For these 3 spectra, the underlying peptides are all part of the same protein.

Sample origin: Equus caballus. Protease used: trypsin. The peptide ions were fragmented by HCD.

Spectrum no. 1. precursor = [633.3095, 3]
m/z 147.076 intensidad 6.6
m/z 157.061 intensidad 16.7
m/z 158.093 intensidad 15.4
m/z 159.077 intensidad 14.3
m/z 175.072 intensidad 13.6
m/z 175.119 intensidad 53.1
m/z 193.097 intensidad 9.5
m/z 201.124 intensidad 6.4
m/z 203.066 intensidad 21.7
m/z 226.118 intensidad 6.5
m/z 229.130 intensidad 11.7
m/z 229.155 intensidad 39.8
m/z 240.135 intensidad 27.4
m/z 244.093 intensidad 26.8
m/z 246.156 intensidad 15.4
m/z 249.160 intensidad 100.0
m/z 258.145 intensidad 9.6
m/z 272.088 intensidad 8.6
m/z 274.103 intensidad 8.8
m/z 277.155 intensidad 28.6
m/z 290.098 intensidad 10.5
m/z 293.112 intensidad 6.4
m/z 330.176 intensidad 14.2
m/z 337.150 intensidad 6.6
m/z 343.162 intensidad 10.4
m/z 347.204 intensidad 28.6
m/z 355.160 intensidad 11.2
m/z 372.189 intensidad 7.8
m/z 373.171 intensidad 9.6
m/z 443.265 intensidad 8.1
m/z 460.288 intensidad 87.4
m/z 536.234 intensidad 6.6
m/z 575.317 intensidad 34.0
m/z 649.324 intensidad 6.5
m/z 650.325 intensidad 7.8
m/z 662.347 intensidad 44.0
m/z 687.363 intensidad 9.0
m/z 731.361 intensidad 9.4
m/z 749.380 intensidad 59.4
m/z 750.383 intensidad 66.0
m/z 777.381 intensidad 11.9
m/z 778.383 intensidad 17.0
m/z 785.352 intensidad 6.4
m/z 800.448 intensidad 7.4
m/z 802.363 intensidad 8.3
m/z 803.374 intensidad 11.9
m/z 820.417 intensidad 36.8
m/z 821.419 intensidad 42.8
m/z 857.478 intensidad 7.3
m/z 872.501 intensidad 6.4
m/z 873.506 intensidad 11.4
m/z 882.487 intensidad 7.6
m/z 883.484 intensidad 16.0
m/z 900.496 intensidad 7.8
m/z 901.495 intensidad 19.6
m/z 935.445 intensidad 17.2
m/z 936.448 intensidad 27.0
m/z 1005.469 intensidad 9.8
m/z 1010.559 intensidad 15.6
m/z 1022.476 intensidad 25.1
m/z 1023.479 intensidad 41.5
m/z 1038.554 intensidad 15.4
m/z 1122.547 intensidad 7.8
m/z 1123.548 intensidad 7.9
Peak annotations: 175.119: y1 +R, 246.156: y2 +A, 347.204: y3 +T, 460.288: y4 +L, 575.317: y5 +D, 662.347: y6 +S, 749.380: y7 +S, 820.417: y8 +A, 935.445: y9 +D, 1022.476: y10 +S, 277.155: b2 +LY, 649.324: b5 +EKD, 777.381: b6 +Q, 158.093: y1-NH3, 229.130: y2-NH3, 330.176: y3-NH3, 443.265: y4-NH3, 249.160: a2, 147.076: SS-CO internal, 157.061: SS-H2O internal, 159.077: AS internal, 175.072: SS internal, 203.066: SD internal, 240.135: EK-H2O internal, 244.093: DQ internal, 258.145: EK internal, 272.088: SSD-H2O internal, 274.103: SDA internal, 290.098: SSD internal, 293.112: YE internal, 343.162: DQV internal, 355.160: EKD-H2O internal, 372.189: KDQ internal, 373.171: EKD internal, 536.234: YEKD internal
Assignment: LYEKDQVSDASSDLTAR, high, 99%

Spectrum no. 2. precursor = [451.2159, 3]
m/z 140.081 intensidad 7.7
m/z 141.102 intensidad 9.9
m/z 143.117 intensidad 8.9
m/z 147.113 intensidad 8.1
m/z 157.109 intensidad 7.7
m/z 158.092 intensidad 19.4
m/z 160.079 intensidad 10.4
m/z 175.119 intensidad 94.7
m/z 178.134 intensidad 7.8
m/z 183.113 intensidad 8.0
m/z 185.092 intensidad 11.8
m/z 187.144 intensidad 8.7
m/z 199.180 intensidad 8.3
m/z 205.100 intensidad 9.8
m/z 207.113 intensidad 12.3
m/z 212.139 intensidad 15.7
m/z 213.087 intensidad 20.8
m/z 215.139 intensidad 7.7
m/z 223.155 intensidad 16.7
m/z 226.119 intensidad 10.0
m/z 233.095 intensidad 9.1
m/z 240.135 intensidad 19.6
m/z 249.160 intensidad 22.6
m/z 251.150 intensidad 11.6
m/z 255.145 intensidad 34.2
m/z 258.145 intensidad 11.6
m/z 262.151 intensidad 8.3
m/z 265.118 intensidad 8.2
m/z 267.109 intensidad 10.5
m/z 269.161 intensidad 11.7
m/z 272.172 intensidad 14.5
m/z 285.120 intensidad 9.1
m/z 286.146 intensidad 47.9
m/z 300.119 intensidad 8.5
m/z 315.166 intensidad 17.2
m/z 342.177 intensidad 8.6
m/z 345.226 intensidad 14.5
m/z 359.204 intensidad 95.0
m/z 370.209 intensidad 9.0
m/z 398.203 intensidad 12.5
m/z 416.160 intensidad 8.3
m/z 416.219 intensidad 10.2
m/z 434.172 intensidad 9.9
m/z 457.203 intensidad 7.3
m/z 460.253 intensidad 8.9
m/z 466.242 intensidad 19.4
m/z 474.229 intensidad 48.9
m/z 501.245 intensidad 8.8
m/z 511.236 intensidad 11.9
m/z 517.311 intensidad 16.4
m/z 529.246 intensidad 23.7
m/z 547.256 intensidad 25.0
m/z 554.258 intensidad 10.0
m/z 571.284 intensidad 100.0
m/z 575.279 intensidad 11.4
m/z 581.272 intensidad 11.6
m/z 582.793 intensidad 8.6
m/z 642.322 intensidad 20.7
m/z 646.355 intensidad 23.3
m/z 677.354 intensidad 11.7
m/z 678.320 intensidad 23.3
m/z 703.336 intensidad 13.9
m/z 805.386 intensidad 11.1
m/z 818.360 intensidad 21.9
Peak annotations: 175.119: y1 +R, 272.172: y2 +P, 359.204: y3 +S, 474.229: y4 +D, 571.284: y5 +P, 286.146: y5 2+, 642.322: y6 +A, 805.386: y7 +Y, 233.095: b2 +MT, 434.172: b5 +GSG, 547.256: b6 +I, 157.109: y1-H2O, 158.092: y1-NH3, 255.145: y2-NH3, 342.177: y3-NH3, 457.203: y4-NH3, 554.258: y5-NH3, 416.160: b5-H2O, 529.246: b6-H2O, 205.100: a2, 185.092: SP internal, 213.087: PD internal, 240.135: SGI-H2O internal, 258.145: SGI internal, 300.119: PDS internal, 315.166: GSGI internal
Assignment: MTGSGIYAPDSPR, high, 99%

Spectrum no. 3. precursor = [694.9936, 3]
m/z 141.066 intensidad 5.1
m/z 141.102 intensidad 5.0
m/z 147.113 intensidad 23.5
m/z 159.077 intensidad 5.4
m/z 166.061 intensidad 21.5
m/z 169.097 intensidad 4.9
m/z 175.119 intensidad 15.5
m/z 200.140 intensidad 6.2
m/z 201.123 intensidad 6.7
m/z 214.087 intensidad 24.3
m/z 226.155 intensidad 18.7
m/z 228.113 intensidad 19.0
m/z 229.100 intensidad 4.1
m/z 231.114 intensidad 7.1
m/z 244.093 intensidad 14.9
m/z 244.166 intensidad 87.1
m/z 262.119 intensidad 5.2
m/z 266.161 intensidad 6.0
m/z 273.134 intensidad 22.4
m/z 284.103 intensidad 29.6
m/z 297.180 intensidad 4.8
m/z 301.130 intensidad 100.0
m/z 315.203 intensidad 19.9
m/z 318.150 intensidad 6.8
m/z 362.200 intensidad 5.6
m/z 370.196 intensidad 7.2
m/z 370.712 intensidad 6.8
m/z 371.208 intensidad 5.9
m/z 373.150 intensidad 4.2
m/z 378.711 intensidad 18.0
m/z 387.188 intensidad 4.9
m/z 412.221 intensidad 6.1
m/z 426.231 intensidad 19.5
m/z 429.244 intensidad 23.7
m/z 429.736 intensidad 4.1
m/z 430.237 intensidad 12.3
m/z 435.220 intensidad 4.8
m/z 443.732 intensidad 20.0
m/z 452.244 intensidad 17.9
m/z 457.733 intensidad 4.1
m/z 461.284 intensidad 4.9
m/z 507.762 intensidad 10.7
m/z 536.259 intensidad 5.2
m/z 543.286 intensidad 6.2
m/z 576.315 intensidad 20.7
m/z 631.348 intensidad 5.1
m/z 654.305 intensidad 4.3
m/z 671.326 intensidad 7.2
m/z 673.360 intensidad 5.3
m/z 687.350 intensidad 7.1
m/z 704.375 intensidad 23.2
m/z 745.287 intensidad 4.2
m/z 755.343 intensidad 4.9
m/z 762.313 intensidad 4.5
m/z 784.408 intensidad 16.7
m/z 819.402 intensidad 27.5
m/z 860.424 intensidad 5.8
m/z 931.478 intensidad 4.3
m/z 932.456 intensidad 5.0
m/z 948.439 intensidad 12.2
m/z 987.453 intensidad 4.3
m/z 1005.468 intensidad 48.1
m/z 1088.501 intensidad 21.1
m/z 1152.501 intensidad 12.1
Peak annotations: 147.113: y1 +K, 244.166: y2 +P, 315.203: y3 +A, 429.244: y4 +N, 576.315: y5 +F, 704.375: y6 +Q, 819.402: y7 +D, 948.439: y8 +E, 1005.468: y9 +G, 1152.501: y10 +M(+15.99), 301.130: b2 +YH, 671.326: b5 +KQN, 784.408: b6 +L, 931.478: b7 +F, 226.155: y2-H2O, 412.221: y4-NH3, 687.350: y6-NH3, 987.453: y9-H2O, 1088.501: y10-CH4SO, 755.343: y13-NH3 2+, 654.305: b5-NH3, 457.733: b7-NH3 2+, 273.134: a2, 141.102: AP-CO internal, 169.097: AP internal, 244.093: DQ internal, 262.119: FN internal, 266.161: HK internal
Assignment: YHKQNLFM(+15.99)GEDQFNAPK, high, 99%

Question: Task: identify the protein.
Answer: Pantetheinase (VNN1, F6Z129).

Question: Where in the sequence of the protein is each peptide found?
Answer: YHKQNLFMGEDQFNAPK (177-193), MTGSGIYAPDSPR (275-287), LYEKDQVSDASSDLTAR (480-496).

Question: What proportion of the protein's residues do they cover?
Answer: The protein has 516 residues and they cover 47 of them (9%).